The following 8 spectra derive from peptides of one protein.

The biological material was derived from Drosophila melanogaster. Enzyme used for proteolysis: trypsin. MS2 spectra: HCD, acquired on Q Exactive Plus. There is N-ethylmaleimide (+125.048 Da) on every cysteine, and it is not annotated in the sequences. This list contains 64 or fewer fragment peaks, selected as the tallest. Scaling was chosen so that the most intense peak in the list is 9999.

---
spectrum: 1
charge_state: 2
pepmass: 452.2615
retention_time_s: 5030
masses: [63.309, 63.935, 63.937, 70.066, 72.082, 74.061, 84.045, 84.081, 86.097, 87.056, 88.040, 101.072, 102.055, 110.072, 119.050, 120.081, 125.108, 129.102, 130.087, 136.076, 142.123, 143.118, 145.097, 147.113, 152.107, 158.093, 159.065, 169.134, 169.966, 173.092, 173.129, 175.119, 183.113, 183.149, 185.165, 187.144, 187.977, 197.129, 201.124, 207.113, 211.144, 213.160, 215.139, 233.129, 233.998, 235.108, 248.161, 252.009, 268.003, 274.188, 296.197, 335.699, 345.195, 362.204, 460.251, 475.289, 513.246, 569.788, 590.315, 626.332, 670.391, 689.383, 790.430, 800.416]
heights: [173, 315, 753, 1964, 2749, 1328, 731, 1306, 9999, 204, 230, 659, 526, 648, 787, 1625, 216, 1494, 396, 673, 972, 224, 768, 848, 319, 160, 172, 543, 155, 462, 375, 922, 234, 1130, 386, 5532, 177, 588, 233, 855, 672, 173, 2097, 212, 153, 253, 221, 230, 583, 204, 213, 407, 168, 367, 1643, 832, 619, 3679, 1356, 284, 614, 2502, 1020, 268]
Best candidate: LTVDLNTK
ID confidence: 0.99
Annotated peaks: 86.097: immonium L/I, 187.144: a2, 72.082: immonium V, 689.383: y6, 215.139: b2, 129.102: y1-H2O, 590.315: y5, 74.061: immonium T, 84.081: immonium K-NH3, 790.430: y7, 147.113: y1, 475.289: y4, 197.129: b2-H2O, 130.087: y1-NH3, 173.129: int TV-CO, 362.204: y3, 183.113: int TV-H2O, 201.124: int TV, 88.040: immonium D, 248.161: y2, 296.197: b3-H2O, 87.056: immonium N, 345.195: y6++

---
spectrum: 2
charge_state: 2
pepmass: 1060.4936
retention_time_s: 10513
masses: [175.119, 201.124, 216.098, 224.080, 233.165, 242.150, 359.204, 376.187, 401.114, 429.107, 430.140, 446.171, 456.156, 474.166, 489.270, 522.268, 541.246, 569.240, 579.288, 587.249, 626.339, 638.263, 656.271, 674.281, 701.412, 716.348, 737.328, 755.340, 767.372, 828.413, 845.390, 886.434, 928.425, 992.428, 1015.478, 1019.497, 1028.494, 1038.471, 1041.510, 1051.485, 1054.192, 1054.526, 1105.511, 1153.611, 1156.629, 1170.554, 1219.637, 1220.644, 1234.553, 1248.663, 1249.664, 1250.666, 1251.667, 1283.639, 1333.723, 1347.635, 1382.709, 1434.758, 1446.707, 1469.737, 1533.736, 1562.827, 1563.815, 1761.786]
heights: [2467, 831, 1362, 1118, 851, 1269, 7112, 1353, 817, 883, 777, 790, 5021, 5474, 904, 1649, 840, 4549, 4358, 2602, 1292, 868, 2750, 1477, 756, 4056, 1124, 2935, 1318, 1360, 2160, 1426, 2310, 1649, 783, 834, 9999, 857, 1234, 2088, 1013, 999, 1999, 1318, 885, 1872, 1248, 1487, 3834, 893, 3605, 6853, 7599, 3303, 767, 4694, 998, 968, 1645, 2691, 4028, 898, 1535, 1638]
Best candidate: CSGTISVLELM(ox)EHGYPSR
ID confidence: 0.99
Annotated peaks: 1028.494: precursor-CH4SO++, 359.204: y3, 474.166: b4, 456.156: b4-H2O, 1347.635: y11, 569.240: b5-H2O, 579.288: y5, 716.348: y6, 1533.736: y13, 1234.553: y10, 1283.639: y11-CH4SO, 755.340: b7-H2O, 656.271: b6-H2O, 1469.737: y13-CH4SO, 587.249: b5, 175.119: y1, 928.425: y8-CH4SO, 845.390: y7, 1051.485: precursor-H2O++, 1105.511: y9, 1170.554: y10-CH4SO, 522.268: y4, 992.428: y8, 1446.707: y12, 1761.786: b15, 674.281: b6, 886.434: b8, 767.372: y13++, 1041.510: y9-CH4SO, 1382.709: y12-CH4SO, 201.124: int IS, 446.171: a4, 1015.478: b9

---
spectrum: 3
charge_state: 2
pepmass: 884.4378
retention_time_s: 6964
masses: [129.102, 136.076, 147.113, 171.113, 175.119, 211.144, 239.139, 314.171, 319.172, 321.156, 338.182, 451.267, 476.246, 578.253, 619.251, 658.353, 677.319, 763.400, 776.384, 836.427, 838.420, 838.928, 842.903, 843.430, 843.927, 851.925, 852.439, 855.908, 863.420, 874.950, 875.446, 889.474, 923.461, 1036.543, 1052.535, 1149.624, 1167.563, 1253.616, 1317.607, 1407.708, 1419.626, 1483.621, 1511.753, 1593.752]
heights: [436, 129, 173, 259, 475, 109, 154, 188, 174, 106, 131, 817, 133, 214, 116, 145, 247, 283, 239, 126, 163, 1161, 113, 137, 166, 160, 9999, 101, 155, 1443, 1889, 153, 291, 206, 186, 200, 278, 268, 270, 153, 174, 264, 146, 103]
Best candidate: M(ox)GREEIISGVNDIYR
ID confidence: 0.99
Annotated peaks: 852.439: precursor-CH4SO++, 451.267: y3, 175.119: y1, 923.461: y8, 1317.607: b12, 1253.616: b12-CH4SO, 1036.543: y9, 1149.624: y10, 1407.708: y12, 338.182: y2, 136.076: immonium Y, 836.427: y7, 619.251: b5, 321.156: y2-NH3, 1593.752: b14

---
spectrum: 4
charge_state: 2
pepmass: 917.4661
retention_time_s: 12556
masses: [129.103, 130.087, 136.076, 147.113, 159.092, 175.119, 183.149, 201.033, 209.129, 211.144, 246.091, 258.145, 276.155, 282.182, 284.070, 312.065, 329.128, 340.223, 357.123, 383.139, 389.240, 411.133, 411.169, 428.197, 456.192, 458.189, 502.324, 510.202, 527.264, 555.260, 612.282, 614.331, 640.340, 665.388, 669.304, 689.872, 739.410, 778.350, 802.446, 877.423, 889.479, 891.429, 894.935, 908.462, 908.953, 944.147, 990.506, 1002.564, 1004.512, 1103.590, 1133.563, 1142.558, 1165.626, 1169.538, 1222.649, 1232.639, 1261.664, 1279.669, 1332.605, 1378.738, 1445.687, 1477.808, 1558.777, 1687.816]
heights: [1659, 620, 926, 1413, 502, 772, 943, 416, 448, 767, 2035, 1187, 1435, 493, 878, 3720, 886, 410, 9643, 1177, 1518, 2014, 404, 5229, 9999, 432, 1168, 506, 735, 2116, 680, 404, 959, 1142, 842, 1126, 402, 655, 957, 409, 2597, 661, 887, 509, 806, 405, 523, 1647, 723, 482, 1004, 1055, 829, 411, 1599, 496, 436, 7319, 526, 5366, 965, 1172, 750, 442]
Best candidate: CQVVGGYISHYLLEK
ID confidence: 0.99
Annotated peaks: 456.192: b3, 357.123: b2, 1279.669: y11, 1378.738: y12, 428.197: a3, 889.479: y7, 555.260: b4, 129.103: y1-H2O, 1002.564: y8, 1222.649: y10, 389.240: y3, 276.155: y2, 147.113: y1, 258.145: y2-H2O, 1477.808: y13, 502.324: y4, 665.388: y5, 689.872: y12++, 1445.687: b12, 640.340: y11++, 802.446: y6, 136.076: immonium Y, 329.128: a2, 669.304: b6, 1165.626: y9, 908.953: precursor-NH3++, 1558.777: b13, 527.264: a4, 612.282: b5, 130.087: y1-NH3, 1332.605: b11, 908.462: precursor-H2O++, 1687.816: b14, 1261.664: y11-H2O, 1169.538: b10, 739.410: y13++

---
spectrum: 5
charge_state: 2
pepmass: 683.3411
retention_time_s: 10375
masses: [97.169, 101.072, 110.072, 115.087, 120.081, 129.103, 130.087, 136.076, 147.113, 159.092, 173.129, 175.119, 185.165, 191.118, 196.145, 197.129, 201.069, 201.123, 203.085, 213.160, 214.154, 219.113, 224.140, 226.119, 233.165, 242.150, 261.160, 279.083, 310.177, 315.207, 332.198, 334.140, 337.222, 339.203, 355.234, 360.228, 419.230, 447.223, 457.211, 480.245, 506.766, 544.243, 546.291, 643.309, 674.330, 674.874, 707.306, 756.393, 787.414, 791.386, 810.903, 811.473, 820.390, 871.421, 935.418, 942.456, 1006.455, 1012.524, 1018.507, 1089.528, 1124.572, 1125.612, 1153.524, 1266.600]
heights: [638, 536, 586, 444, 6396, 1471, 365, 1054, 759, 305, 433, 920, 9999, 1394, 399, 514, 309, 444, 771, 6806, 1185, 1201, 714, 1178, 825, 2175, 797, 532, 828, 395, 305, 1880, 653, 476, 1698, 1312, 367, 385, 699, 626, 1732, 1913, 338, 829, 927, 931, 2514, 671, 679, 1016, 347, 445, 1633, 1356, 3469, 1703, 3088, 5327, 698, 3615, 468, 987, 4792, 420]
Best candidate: VLFADLYSM(ox)YK
ID confidence: 0.99
Annotated peaks: 185.165: a2, 213.160: b2, 120.081: immonium F, 1153.524: y9, 1089.528: y9-CH4SO, 935.418: y7, 1006.455: y8, 707.306: y5, 544.243: y4, 334.140: int FAD, 942.456: y8-CH4SO, 820.390: y6, 129.103: y1-H2O, 191.118: int FA-CO, 871.421: y7-CH4SO, 360.228: b3, 219.113: int FA, 136.076: immonium Y, 674.330: precursor-H2O++, 643.309: y5-CH4SO, 310.177: y2, 233.165: int LF-CO, 261.160: int LF, 147.113: y1, 457.211: y3, 756.393: y6-CH4SO, 480.245: y4-CH4SO, 1266.600: y10, 447.223: int LFAD, 130.087: y1-NH3, 546.291: b5, 332.198: int LFA
Probable co-eluting peptide: QLLPQITVCAR (2+), giving 175.119: y1, 242.150: b2, 355.234: b3, 787.414: y6, 1012.524: y8, 1125.612: y9

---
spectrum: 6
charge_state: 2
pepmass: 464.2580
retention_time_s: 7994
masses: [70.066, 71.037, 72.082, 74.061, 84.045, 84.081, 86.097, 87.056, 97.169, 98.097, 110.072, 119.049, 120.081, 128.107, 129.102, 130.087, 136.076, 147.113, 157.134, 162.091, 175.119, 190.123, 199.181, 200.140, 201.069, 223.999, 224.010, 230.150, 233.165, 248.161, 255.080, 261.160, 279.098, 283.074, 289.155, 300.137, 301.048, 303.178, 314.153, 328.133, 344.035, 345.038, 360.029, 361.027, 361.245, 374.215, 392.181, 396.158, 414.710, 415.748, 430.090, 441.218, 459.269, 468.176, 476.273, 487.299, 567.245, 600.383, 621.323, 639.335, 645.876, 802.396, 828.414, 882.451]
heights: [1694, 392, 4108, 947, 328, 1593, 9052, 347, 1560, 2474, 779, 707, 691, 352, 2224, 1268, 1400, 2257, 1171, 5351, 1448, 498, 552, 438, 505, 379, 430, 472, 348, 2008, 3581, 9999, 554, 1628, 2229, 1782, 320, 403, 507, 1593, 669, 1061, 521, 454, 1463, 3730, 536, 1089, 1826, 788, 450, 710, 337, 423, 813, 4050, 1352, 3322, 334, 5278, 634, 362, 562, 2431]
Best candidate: CVLIAQR
ID confidence: 0.98
Annotated peaks: 86.097: immonium L/I, 72.082: immonium V, 487.299: y4, 374.215: y3, 600.383: y5, 300.137: a2, 328.133: b2, 175.119: y1, 441.218: b3, 201.069: a1, 303.178: y2, 84.045: immonium Q-NH3

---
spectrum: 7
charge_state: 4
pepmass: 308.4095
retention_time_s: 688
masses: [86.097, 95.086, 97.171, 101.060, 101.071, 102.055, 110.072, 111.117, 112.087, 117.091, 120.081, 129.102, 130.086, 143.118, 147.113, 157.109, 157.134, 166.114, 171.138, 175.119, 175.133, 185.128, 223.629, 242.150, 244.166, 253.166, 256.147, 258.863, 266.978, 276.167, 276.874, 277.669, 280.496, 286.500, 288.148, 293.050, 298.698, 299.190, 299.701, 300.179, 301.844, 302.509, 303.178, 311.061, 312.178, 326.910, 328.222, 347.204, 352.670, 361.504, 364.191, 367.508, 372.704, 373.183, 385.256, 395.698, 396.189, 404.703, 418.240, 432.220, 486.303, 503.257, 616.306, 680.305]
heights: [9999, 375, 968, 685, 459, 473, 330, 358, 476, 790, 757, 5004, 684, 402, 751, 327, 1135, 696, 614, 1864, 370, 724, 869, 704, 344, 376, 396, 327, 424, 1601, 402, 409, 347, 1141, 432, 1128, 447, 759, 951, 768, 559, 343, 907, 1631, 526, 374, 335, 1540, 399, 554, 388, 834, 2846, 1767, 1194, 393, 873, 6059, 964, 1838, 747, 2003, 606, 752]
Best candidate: LRQEEEDRR
ID confidence: 0.99
Annotated peaks: 86.097: immonium L/I, 175.119: y1, 373.183: y8+++, 223.629: y3++, 166.114: y2++, 112.087: immonium R-NH3, 102.055: immonium E, 101.071: immonium Q, 288.148: y4++, 352.670: y5++, 253.166: b2-NH3, 157.109: y1-H2O

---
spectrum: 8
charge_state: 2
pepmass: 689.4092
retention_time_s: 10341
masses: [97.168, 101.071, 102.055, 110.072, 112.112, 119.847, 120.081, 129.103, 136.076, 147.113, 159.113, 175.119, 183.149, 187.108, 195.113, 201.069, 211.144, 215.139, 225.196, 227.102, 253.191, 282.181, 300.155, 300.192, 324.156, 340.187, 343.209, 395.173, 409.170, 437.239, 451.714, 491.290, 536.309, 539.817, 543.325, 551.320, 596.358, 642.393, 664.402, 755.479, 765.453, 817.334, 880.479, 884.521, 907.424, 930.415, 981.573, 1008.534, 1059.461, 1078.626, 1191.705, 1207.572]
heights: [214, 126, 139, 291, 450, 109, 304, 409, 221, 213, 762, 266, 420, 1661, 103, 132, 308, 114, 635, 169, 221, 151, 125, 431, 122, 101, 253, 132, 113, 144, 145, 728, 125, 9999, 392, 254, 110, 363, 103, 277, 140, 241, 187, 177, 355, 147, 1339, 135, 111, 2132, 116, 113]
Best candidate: SVLPPELVSLPAR
ID confidence: 0.99
Annotated peaks: 539.817: y10++, 1078.626: y10, 187.108: b2, 981.573: y9, 159.113: a2, 491.290: y9++, 300.192: b3, 183.149: int LP-CO, 543.325: y5, 642.393: y6, 211.144: int LP, 755.479: y7, 175.119: y1, 343.209: y3, 884.521: y8, 227.102: int PE, 282.181: b3-H2O, 437.239: int LPPE, 102.055: immonium E, 536.309: int PPELV, 324.156: int PPE, 1191.705: y11, 596.358: y11++, 195.113: int PP, 340.187: int PEL

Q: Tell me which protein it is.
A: Myosin heavy chain 95F (jar, Q01989).

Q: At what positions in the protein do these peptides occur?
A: CQVVGGYISHYLLEK (218-232), CSGTISVLELMEHGYPSR (686-703), VLFADLYSMYK (704-714), SVLPPELVSLPAR (715-727), CVLIAQR (811-817), MGREEIISGVNDIYR (857-871), LTVDLNTK (905-912), LRQEEEDRR (971-979).

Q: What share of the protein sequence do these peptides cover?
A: The covered part amounts to 96 of 1253 residues (8%).